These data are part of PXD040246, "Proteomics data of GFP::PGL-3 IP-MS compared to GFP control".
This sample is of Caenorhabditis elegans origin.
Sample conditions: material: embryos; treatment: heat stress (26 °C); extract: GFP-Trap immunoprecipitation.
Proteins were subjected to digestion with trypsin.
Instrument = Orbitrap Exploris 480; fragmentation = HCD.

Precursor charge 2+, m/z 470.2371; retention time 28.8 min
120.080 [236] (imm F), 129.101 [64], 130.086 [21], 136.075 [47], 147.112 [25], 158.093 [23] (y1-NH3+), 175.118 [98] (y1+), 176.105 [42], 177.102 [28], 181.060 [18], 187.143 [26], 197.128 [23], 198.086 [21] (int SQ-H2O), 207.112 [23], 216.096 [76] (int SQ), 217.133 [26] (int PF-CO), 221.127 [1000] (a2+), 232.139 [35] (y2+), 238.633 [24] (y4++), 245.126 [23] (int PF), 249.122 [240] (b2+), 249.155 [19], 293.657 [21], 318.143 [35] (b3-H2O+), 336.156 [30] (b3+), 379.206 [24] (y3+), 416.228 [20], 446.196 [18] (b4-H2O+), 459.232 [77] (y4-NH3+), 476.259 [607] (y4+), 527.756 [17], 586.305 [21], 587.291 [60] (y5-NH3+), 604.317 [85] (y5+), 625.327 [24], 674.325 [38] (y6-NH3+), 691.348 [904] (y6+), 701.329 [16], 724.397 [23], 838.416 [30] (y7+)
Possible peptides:
#1 TFSQPFGR, probability 99%
Modified residues: none
Monoisotopic mass: 938.4610 Da
Error: -1.5 ppm
Intensity explained: 89%
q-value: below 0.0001
Observed mass: 938.460 Da
Order not fixed by the main ion series: none